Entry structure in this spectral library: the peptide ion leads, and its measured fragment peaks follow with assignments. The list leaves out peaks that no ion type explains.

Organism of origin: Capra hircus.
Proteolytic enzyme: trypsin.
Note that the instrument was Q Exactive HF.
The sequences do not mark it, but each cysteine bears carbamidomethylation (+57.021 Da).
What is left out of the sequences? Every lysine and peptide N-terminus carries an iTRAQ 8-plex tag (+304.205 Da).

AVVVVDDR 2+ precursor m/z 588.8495
- 290.146 100 <y2+>
- 175.119 79 <y1+>
- 376.246 53 <b1+>
- 475.314 30 <b2+>
- 574.382 27 <b3+>
- 801.447 18 <y7+>
- 702.378 15 <y6+>
- 273.119 12 <y2-NH3+>
- 158.093 11 <y1-NH3+>
- 199.144 11 <internal VV>
- 673.451 10 <b4+>
- 603.308 10 <y5+>
- 171.149 8 <internal VV-CO>
- 388.147 8 <y3-NH3+>
- 447.319 8 <a2+>
- 112.087 8 <immonium R-NH3>
- 504.244 6 <y4+>
- 487.215 5 <y4-NH3+>
- 348.251 5 <a1+>
- 405.173 5 <y3+>
- 298.212 5 <internal VVV>
- 887.548 4 <b6+>
- 546.390 3 <a3+>
- 231.061 2 <internal DD>
Match confidence: confident